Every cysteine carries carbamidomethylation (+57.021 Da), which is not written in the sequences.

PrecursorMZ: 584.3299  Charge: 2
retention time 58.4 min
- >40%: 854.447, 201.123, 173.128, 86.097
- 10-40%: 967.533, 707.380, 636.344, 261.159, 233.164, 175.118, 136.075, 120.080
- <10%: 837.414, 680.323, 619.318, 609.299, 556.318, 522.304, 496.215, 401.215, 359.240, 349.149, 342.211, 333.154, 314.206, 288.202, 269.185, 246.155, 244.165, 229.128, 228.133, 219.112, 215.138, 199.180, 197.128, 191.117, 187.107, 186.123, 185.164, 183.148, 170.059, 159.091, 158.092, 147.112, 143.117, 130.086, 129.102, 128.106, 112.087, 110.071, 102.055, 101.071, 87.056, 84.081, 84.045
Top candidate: SIIFANYLAR [0.99]
Monoisotopic mass: 1166.6448 Da
Precursor mass error: +0.4 ppm
Intensity explained: 86%
Backbone bonds with an ion: 8 of 9
From protein: Ras-related GTP-binding protein (PTTT1_LOCUS6823, A0A8J9TES4)
Observed mass: 1166.645 Da
Order not shown by the fragments: S1-I2
Peak assignments: [(86.097, "Imm-L/I"), (87.056, "Imm-N"), (112.087, "Imm-R-NH3"), (120.080, "Imm-F"), (136.075, "Imm-Y"), (158.092, "y1-NH3"), (173.128, "a2"), (175.118, "y1"), (191.117, "internal-FA-CO"), (201.123, "b2"), (219.112, "internal-FA"), (229.128, "y2-NH3"), (233.164, "internal-IF-CO"), (246.155, "y2"), (261.159, "internal-IF"), (314.206, "b3"), (333.154, "internal-FAN"), (342.211, "y3-NH3"), (349.149, "internal-ANY"), (359.240, "y3"), (496.215, "internal-FANY"), (522.304, "y4"), (619.318, "y5-NH3"), (636.344, "y5"), (707.380, "y6"), (837.414, "y7-NH3"), (854.447, "y7"), (967.533, "y8")]

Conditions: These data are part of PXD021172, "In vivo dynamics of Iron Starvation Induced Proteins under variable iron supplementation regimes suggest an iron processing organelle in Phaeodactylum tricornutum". The sample was sourced from Phaeodactylum tricornutum. Sample conditions: material: cells. Proteins were digested with trypsin. Analysis was carried out on Q Exactive Plus.